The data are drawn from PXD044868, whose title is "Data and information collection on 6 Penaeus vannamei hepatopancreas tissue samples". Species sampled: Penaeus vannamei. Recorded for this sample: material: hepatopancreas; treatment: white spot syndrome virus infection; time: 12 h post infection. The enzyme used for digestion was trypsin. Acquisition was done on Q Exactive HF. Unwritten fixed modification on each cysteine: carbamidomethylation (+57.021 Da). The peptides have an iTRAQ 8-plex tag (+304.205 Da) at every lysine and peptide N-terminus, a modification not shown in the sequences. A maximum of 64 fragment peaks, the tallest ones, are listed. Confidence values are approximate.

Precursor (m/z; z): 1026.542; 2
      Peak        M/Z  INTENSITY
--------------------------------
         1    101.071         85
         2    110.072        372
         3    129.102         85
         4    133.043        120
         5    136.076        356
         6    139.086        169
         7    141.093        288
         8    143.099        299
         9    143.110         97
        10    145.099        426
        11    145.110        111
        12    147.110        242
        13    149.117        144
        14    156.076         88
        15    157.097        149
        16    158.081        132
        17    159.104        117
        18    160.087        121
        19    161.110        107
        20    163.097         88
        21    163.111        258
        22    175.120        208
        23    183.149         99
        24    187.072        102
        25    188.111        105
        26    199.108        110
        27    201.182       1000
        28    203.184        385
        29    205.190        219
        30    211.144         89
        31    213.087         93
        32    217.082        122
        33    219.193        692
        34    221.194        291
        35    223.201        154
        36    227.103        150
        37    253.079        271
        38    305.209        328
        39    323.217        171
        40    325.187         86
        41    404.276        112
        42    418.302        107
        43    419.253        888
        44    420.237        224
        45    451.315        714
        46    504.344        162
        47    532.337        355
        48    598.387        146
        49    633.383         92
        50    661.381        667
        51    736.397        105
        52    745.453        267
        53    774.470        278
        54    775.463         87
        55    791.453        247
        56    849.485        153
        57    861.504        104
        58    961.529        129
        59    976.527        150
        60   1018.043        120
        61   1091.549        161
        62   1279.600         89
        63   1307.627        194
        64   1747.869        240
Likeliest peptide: NIEISDDTDFFK (99%)
PTMs: only the fixed ones; Chemical formula: C78[13C]14H142N20[15N]2O30; Matched intensity: 31%; Backbone bonds with an ion: 10 of 11; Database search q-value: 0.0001; From protein: 10-formyltetrahydrofolate dehydrogenase (C7M84_014802, A0A3R7PD39); Residues: 350-361; Specificity: one end was not made by the enzyme; Residues the ladder does not order: T8-D9
Ion assignments: b1 = 419.253, y1 = 451.315, a2 = 504.344, b2 = 532.337, y2 = 598.387, a3 = 633.383, b3 = 661.381, y3 = 745.453, b4 = 774.470, b5 = 861.504, y5 = 961.529, b6 = 976.527, precursor-17(2+) = 1018.043, b7 = 1091.549, b9 = 1307.627